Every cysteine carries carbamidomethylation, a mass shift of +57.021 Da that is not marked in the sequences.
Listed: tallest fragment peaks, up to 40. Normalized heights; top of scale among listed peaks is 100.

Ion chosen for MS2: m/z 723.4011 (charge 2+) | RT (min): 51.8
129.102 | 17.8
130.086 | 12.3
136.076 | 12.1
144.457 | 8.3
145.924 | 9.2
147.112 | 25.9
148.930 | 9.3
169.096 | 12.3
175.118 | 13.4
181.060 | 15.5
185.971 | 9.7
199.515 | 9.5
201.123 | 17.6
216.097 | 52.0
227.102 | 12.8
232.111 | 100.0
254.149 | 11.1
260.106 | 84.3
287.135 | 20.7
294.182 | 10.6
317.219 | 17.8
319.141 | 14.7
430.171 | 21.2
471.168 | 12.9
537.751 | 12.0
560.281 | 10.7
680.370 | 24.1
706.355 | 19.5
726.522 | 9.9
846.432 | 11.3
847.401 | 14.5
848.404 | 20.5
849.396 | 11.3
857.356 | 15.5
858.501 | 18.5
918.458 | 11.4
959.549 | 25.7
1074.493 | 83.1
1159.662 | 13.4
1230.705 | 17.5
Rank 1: SQASLTTQQAIGLK - probable, 90%
Calculated mass: 1444.7886 Da | Error: -0.6 ppm | Intensity explained: 26% | Bond coverage: 6 of 13 | Protein match: DNA polymerase lambda (POLL, Q9UGP5) | Protein positions: 365-378 | Taxon: Homo sapiens | Measured neutral mass: 1444.788 Da
Labelled peaks:
y1-H2O: 129.10
y1-NH3: 130.09
y1: 147.11
b2: 216.10
b3: 287.14
y3: 317.22
y8: 858.50
y9: 959.55
y11: 1159.66
y12: 1230.71

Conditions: The material is from Homo sapiens. Sample conditions: strain: OSU-CLL; material: cells; treatment: alkyne-tagged analog 19; time: 2 h; extract: click-chemistry biotin azide streptavidin pull-down, tryptic digest. Cleaved with trypsin. Instrument: Orbitrap Fusion Lumos, HCD.